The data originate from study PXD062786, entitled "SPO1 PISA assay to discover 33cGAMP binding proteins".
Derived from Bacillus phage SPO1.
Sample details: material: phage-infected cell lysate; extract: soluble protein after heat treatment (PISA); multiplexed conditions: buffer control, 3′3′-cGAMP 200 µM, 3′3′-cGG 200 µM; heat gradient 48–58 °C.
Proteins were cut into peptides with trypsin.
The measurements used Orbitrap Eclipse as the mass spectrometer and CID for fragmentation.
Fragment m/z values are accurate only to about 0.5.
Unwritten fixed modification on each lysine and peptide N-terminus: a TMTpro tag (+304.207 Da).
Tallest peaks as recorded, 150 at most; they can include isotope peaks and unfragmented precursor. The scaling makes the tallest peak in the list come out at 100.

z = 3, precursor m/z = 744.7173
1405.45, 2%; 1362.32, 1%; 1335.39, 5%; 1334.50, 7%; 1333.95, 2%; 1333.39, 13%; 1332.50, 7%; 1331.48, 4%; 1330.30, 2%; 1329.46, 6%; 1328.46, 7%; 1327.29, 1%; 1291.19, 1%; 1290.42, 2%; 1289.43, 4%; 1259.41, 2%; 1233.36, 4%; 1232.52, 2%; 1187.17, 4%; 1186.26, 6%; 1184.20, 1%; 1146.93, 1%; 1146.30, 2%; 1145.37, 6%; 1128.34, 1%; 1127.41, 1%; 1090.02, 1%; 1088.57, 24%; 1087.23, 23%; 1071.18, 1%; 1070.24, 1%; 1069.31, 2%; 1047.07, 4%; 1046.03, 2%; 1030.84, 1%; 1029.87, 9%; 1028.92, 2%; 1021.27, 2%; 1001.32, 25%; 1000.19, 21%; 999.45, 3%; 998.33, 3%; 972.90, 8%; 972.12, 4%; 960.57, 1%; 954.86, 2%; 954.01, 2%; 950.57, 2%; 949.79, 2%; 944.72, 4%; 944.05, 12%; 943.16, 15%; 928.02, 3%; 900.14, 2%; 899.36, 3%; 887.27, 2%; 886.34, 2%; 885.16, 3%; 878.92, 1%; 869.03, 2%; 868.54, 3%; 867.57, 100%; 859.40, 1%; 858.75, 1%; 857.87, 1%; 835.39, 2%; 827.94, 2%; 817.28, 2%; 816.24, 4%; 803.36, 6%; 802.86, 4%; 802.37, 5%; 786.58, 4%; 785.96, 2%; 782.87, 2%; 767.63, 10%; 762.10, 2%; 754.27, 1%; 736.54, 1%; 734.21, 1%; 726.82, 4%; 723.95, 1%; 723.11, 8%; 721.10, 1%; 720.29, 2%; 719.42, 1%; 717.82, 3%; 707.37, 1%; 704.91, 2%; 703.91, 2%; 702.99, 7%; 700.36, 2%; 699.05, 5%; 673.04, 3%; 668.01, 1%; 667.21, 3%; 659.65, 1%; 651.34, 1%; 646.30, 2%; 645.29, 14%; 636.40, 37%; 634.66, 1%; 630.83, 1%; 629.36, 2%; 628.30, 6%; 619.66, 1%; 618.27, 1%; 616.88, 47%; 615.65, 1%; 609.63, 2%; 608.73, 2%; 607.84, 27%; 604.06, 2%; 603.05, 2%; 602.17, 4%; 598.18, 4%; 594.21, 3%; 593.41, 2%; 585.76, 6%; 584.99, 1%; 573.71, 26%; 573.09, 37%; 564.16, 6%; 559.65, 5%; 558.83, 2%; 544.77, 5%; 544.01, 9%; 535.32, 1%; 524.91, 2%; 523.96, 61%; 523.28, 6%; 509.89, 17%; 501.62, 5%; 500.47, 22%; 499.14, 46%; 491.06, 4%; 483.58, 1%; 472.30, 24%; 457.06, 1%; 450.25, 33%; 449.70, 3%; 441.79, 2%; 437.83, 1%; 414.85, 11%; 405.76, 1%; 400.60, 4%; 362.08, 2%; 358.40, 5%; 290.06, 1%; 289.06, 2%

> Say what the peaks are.
y6 (699.05) | y8 +PM[Oxidation] (943.16) | y8^2 (472.30) | y9 +G (1000.19) | y9^2 (500.47) | y10 +S (1087.23) | y10^2 (544.01) | y11 +V (1186.26) | y12 +F (1333.39) | y12^2 (667.21) | b1 +G (362.08) | b5^2 (414.85) | b6 +A (899.36) | b6^2 (450.25) | b7^2 +F (523.96) | b8 +V (1145.37) | b8^2 (573.09) | b9^2 +S (616.88) | b10 +G (1289.43) | b10^2 (645.29) | b12^2 +PM[Oxidation] (767.63) | b13^2 +A (802.86) | b16^2 +EPI (972.90) | b17^2 +N (1029.87) | b9-18^2 (607.84) | b10-18^2 (636.40) | y4 or b2 (499.14) | y16^2 or b14^2 (867.57) | b8 13C (1146.30) | y11 13C (1187.17) | b10 13C (1290.42)

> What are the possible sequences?
GHTDIAFVSGPM[Oxidation]AEPINR
Assignment confidence: 99%
Close rivals: none

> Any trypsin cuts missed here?
No site was missed.